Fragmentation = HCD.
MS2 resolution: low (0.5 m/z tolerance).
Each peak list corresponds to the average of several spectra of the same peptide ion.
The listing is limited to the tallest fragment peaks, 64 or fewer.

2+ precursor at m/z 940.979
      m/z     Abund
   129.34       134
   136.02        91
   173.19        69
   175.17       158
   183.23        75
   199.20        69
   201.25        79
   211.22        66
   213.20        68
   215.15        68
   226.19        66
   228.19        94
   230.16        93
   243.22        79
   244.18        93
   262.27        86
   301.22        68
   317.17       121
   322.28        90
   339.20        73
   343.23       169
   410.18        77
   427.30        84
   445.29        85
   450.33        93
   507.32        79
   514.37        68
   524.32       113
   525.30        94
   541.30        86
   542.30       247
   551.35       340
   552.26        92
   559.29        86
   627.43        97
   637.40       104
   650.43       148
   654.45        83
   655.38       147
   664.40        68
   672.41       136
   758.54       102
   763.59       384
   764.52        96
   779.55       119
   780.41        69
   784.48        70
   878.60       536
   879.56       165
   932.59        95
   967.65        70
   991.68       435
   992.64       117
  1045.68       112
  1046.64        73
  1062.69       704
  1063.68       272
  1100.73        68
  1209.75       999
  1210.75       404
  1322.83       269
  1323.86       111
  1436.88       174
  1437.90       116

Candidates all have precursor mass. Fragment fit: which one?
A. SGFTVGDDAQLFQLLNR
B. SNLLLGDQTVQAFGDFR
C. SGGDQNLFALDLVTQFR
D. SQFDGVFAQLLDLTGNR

Best fit: C

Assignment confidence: high, 99%
Explained peaks:
1209.75	y10+
1062.69	y9+
878.60	y7+
991.68	y8+
1210.75	y10+ 13C
763.59	y6+
551.35	y4+
1063.68	y9+ 13C
1322.83	y11+
542.30	b6-NH3+
1436.88	y12+
879.56	y7+ 13C
175.17	y1+
650.43	y5+
655.38	b7-NH3+
672.41	b7+
317.17	b4+
992.64	y8+ 13C
1437.90	y12+ 13C
1045.68	y9-NH3+
1323.86	y11+ 13C
764.52	y6+ 13C
450.33	y3+
552.26	y4+ 13C
322.28	y2+
541.30	b6-H2O+
559.29	b6+
445.29	b5+
427.30	b5-H2O+
654.45	b7-H2O+
1046.64	y9-NH3+ 13C
1100.73	b11-H2O+